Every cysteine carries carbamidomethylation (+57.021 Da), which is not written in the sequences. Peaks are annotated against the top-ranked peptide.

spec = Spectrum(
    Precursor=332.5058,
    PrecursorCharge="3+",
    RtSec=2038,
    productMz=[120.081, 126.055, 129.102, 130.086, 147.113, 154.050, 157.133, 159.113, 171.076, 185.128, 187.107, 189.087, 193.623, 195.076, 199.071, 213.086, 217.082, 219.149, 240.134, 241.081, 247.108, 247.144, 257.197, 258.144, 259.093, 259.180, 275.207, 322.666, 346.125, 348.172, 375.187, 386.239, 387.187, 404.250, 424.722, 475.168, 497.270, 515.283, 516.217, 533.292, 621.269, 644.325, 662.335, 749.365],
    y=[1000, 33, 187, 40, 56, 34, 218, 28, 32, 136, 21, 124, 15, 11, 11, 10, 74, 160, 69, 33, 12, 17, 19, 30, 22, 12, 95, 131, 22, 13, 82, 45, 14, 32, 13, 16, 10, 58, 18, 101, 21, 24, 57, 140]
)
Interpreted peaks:
immonium F	120.081
y1-H2O	129.102
y1-NH3	130.086
y1	147.113
int VS-CO	159.113
int VS	187.107
int SE-CO	189.087
y3-H2O^2	193.623
int SE-H2O	199.071
int SE	217.082
a2	219.149
int EE-H2O	241.081
b2	247.144
y2-H2O	257.197
y4-H2O^2	258.144
int EE	259.093
y2	275.207
y5-H2O^2	322.666
int SEE	346.125
y6^2	375.187
y3-H2O	386.239
int EEK	387.187
y3	404.250
y7^2	424.722
int SEEE	475.168
y4-H2O	515.283
y4	533.292
y5-H2O	644.325
y5	662.335
y6	749.365
Peptide call: FVSEEEKK
Match probability: 0.99
Formula: C44H70N10O16; Monoisotopic mass: 994.4971 Da; Share of listed intensity explained: 81%; Bonds covered: 7 of 7; Source protein: Complement factor B (CFB, P00751); Position in protein: 632-639; Precursor neutral mass: 994.496 Da; Residues the ladder does not order: none

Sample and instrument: The sample was taken from Homo sapiens. Precursor fragmentation: HCD.